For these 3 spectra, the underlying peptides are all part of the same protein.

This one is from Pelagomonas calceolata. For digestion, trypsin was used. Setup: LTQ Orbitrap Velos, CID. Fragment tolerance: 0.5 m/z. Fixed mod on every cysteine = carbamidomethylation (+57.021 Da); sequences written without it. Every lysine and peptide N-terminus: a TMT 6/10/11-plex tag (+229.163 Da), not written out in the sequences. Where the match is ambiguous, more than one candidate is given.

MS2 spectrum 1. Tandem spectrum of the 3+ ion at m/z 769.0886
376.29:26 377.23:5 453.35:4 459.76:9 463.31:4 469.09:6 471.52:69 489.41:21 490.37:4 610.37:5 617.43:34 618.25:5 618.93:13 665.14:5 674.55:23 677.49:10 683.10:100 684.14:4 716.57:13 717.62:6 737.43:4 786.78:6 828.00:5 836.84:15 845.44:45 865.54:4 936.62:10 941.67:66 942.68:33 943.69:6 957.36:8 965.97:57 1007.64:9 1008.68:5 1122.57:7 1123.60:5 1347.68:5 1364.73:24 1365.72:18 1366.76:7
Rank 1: AQTFSTAADNQPQVQIK (very high)
Assignments:
376.29	y1+
489.41	y2+
617.43	y3+
716.57	y4+
941.67	y6+
471.52	y6++
677.49	b4+
865.54	b6+
936.62	b7+
1007.64	b8+
1122.57	b9+
618.93	b10++
1364.73	b11+
683.10	b11++
965.97	b16++
1347.68	b11-NH3+
377.23	y1+ isotope
490.37	y2+ isotope
618.25	y3+ isotope
717.62	y4+ isotope
942.68	y6+ isotope
1008.68	b8+ isotope
1123.60	b9+ isotope
1365.72	b11+ isotope

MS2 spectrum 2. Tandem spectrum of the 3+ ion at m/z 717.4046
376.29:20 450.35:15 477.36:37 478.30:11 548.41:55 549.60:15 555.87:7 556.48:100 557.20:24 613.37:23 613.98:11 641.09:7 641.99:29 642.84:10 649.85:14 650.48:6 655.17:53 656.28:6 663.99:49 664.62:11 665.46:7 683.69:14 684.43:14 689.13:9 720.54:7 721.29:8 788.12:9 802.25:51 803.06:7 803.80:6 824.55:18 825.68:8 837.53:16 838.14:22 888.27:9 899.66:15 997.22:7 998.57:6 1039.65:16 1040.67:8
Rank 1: RQAVTNPDNTLYATK (very high)
Assignments:
376.29	y1+
477.36	y2+
548.41	y3+
824.55	y5+
1039.65	y7+
683.69	y10++
684.43	b4+
899.66	b6+
450.35	b6++
556.48	b8++
613.37	b9++
663.99	b10++
720.54	b11++
802.25	b12++
837.53	b13++
888.27	b14++
655.17	b10-H2O++
478.30	y2+ isotope
549.60	y3+ isotope
825.68	y5+ isotope
1040.67	y7+ isotope

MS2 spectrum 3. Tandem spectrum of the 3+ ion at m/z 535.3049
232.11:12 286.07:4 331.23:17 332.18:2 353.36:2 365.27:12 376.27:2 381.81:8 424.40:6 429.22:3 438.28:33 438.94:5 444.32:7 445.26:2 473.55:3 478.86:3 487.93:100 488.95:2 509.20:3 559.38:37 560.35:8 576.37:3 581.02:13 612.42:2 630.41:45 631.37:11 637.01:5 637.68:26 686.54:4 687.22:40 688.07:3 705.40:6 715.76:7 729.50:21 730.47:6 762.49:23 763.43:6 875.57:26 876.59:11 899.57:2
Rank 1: AQFEGIVADLVGR (very high)
Assignments:
232.11	y2+
331.23	y3+
444.32	y4+
559.38	y5+
630.41	y6+
729.50	y7+
365.27	y7++
899.57	y9+
576.37	b3+
705.40	b4+
762.49	b5+
875.57	b6+
438.28	b6++
487.93	b7++
581.02	b9++
637.68	b10++
687.22	b11++
612.42	y6-H2O+
478.86	b7-H2O++
445.26	y4+ isotope
560.35	y5+ isotope
631.37	y6+ isotope
730.47	y7+ isotope
763.43	b5+ isotope
876.59	b6+ isotope

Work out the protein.
Chaperone DnaK (PECAL_4P13820, A0A8J2SSY5).

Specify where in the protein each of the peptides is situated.
RQAVTNPDNTLYATK (81-95), AQFEGIVADLVGR (326-338), AQTFSTAADNQPQVQIK (446-462).

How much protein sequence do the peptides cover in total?
Of the 660 residues in the protein, the peptides cover 45, or 7%.